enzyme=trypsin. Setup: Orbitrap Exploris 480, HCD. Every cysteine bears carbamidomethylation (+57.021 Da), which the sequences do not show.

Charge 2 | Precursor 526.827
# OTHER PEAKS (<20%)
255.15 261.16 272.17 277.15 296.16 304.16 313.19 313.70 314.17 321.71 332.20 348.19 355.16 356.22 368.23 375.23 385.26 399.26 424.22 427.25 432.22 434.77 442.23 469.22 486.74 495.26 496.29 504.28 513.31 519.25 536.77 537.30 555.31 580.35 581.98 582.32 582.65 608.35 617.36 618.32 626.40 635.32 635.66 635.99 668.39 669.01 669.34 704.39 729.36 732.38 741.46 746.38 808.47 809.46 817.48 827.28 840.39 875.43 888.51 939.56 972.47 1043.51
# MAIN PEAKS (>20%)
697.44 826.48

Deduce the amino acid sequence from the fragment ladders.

Precursor: m/z 526.827; charge: 2+; neutral mass: 1051.639 Da.

y ladder (C-terminus first), start = water + proton (19.018):
y2 272.17: +253.15 = a gap that may be P + R (this step gives no order)
y3 385.26: +113.09 = L/I
y4 513.31: +128.05 = Q
y5 626.40: +113.09 = L/I
y6 697.44: +71.04 = A
y7 826.48: +129.04 = E
y8 939.56: +113.08 = L/I
Last y -> MH+ (whole peptide): 113.09 = L/I

b series read N-terminus first; origin at a proton (1.007):
b? 356.22: +355.21 = a stretch that the mass alone does not identify
b? 427.25: +71.03 = A

Together the steps give LLEALQL<253.15>, with each open stretch written as its mass. Leu and Ile weigh the same, so both are written L.

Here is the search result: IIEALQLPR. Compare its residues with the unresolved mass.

253.15: PR, 253.154 by calculation
Calculated mass 1051.639 Da; observed 1051.639 Da.

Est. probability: 0.99
Ion assignments:
272.17 y2 +PR
385.26 y3 +L
513.31 y4 +Q
626.40 y5 +L
313.70 y5++
697.44 y6 +A
826.48 y7 +E
939.56 y8 +I
356.22 b3 +IIE
427.25 b4 +A
255.15 y2-NH3
368.23 y3-NH3
496.29 y4-NH3
808.47 y7-H2O
399.26 a4
296.16 internal-IEA-H2O
313.19 internal-ALQ
314.17 internal-IEA
442.23 internal-EALQ
Probable co-eluting peptide: FLYLAPEQVSQER [z=3] - b2 261.16, y2 304.16, b3 424.22, y3 432.22, y4 519.25, y5 618.32, y6 746.38, y7 875.43, y8 972.47, y9 1043.51